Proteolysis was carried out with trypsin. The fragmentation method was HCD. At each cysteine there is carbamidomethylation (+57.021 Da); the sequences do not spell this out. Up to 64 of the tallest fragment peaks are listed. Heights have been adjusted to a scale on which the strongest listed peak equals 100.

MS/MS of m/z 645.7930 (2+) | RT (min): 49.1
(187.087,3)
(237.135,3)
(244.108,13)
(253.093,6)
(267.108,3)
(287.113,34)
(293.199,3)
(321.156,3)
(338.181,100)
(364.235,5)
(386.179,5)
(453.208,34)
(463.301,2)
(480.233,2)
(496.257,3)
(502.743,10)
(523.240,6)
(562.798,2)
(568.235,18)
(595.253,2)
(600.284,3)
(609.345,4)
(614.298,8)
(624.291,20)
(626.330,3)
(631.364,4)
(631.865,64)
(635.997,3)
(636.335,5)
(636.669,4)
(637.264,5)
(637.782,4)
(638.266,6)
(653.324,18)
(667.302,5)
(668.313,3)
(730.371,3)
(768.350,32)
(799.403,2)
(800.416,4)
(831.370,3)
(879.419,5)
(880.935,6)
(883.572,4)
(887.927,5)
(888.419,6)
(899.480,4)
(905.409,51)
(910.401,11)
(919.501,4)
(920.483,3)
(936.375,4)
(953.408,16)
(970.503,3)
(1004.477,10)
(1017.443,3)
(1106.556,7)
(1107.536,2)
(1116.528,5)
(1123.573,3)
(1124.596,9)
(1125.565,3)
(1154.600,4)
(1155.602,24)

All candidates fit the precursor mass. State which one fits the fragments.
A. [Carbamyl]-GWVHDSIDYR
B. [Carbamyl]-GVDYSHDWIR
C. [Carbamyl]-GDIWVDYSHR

Selected: A, [Carbamyl]-GWVHDSIDYR.

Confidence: near certain, 99%
Interpreted peaks: VH internal 237.14; HD internal 253.09; b2+ 287.11; y2-NH3+ 321.16; y2+ 338.18; b3+ 386.18; y3+ 453.21; y8++ 502.74; b4+ 523.24; b5+ 638.27; y5+ 653.32; y6+ 768.35; y7+ 905.41; b8+ 953.41; y8+ 1004.48